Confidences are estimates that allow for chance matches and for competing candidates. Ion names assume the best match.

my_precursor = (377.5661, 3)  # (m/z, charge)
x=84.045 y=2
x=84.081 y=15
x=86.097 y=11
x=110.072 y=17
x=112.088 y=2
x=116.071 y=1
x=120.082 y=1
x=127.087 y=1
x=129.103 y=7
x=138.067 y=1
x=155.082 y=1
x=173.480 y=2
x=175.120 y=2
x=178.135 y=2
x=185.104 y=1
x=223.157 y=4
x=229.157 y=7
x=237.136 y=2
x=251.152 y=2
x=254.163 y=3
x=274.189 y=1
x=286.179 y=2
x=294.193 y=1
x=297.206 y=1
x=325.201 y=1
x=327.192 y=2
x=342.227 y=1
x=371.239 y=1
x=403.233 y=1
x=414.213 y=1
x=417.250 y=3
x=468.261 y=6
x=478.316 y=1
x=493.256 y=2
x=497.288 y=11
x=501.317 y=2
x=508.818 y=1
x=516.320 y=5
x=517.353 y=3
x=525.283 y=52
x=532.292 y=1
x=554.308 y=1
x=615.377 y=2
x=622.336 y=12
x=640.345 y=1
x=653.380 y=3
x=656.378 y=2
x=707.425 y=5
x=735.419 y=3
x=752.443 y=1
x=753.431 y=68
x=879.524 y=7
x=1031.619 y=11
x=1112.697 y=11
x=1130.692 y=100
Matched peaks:
y2	274.189
y3	403.233
y4	516.320
y5	653.380
y5(2+)	327.192
y6	752.443
b2	251.152
b4	478.316
b5	615.377
y6-NH3	735.419
a2	223.157
precursor	1130.692
immonium E-H2O	84.045
immonium K-NH3	84.081
immonium L/I	86.097
immonium H	110.072
immonium R-NH3	112.088
Interpretation: HLKVHIERV
Match confidence: 0.90
PTMs: none
Molecular formula: C51H87N17O12
Precursor error: +3.9 ppm
Share of listed intensity explained: 42%
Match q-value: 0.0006
Protein's organism: Homo sapiens
Measured neutral mass: 1129.676 Da
Order not shown by the fragments: H1-L2, R8-V9

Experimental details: Origin (species): Homo sapiens. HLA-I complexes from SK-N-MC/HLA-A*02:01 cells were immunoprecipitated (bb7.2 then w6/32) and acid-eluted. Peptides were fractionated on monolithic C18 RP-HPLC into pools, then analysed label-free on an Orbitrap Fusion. The sample: run type: fraction series; strain: SK-N-MC expressing HLA-A*02:01; material: cells; health: Ewing sarcoma; treatment: untreated; extract: HLA class I peptides (bb7.2 immunoprecipitation); fraction: 7. The peptides went into the measurement without being digested by a protease. Spectra were acquired on Orbitrap Fusion.